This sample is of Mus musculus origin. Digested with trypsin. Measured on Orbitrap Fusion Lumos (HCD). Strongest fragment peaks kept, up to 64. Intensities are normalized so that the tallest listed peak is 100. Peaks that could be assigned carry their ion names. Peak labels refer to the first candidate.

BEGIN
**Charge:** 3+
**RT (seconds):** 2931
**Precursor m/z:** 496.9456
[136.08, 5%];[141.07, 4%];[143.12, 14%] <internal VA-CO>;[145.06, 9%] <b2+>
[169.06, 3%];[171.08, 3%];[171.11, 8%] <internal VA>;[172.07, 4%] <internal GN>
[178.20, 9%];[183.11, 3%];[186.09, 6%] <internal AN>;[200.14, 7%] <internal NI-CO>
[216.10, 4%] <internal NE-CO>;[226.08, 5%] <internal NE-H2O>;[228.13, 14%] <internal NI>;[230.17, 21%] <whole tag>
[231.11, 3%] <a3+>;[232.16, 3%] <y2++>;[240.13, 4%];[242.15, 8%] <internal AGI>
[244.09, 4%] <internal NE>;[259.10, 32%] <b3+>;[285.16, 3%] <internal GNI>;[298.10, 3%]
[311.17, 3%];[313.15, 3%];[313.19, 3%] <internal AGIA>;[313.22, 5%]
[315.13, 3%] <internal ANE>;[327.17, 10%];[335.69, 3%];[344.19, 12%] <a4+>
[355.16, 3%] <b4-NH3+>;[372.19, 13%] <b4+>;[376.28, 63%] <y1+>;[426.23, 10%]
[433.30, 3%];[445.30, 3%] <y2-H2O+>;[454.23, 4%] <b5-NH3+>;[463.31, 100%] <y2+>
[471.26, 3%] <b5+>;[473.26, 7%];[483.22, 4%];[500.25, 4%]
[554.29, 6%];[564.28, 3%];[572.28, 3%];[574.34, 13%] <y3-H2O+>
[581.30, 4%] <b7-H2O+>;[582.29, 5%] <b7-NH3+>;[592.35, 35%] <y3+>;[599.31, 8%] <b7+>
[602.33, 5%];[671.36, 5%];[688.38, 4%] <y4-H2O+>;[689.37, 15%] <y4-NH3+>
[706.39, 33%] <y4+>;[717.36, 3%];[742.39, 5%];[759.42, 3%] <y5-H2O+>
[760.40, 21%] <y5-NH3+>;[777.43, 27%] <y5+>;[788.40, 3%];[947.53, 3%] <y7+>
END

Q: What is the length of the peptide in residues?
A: Residue count: 13.

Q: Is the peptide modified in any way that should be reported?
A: The answer is yes: a TMT 6/10/11-plex tag on K13.

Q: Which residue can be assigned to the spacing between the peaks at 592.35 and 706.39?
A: The peaks are 114.04 apart, matching asparagine (N) with residue mass 114.04.

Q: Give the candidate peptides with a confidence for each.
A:
1) SGNIVAGIANESK[TMT6plex] - near certain

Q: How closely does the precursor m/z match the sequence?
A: m/z calculated: 496.9455. Resulting error: +0.2 ppm.

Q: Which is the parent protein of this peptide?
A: GMP synthase [glutamine-hydrolyzing] (Gmps, Q3THK7), residues 170 to 182.